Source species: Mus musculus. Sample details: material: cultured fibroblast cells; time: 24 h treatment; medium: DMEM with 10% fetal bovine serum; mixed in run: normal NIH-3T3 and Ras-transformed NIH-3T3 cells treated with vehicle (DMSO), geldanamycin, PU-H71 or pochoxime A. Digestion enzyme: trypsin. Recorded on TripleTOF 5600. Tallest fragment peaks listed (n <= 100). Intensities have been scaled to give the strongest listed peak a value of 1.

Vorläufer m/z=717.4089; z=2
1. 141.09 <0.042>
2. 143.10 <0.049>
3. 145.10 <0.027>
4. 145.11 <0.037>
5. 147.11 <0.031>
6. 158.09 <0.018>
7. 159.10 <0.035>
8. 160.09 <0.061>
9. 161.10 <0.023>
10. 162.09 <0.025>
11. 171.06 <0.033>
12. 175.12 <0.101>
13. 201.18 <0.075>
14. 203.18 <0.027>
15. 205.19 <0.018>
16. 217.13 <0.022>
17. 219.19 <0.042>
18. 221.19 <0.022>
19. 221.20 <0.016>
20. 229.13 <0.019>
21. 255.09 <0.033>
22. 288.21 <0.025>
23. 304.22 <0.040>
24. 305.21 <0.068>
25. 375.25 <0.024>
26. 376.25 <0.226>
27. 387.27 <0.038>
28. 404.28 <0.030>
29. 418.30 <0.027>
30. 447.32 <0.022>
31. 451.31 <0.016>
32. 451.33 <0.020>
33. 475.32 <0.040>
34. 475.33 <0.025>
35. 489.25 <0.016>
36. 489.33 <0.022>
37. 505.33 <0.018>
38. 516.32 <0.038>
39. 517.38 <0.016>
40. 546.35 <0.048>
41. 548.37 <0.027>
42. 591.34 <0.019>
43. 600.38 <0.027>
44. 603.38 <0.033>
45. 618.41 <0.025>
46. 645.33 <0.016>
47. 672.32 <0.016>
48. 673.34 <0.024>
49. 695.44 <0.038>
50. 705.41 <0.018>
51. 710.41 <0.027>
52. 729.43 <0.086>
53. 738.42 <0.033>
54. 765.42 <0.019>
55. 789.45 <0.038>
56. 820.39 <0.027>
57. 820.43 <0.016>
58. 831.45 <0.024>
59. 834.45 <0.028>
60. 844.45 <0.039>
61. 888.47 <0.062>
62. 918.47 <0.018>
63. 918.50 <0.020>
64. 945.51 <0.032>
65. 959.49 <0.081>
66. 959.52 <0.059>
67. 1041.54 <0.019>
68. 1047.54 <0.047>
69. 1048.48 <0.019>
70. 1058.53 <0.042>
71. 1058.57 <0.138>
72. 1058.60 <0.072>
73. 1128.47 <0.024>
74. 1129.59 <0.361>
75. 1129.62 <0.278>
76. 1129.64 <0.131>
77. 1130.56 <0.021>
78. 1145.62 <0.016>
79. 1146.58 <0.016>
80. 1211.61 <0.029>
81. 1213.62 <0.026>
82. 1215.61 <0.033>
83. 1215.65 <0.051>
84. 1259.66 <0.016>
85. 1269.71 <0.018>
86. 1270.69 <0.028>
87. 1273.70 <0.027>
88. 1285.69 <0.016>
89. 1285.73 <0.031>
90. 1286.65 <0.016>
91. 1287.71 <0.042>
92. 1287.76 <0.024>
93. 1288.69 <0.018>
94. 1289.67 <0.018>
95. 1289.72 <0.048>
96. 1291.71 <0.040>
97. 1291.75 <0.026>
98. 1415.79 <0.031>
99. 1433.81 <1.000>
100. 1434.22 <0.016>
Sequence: [iTRAQ8plex]-AVAGWEEVLR
Estimated probability: 0.90
PTMs: an iTRAQ 8-plex tag on the N-terminus | Elemental formula: C58[13C]7H104N17[15N]O18 | Precursor error: +3.6 ppm | Bond coverage: 9 of 9 | Observed mass: 1432.803 Da | Order taken from the database: none
Peak identities: 175.12 y1, 288.21 y2, 387.27 y3, 516.32 y4, 831.45 y6, 888.47 y7, 959.49 y8, 1058.57 y9, 376.25 b1, 475.32 b2, 546.35 b3, 603.38 b4, 789.45 b5, 918.50 b6, 1047.54 b7, 1041.54 y9-NH3, 447.32 a2, 1433.81 prec, 305.21 intact tag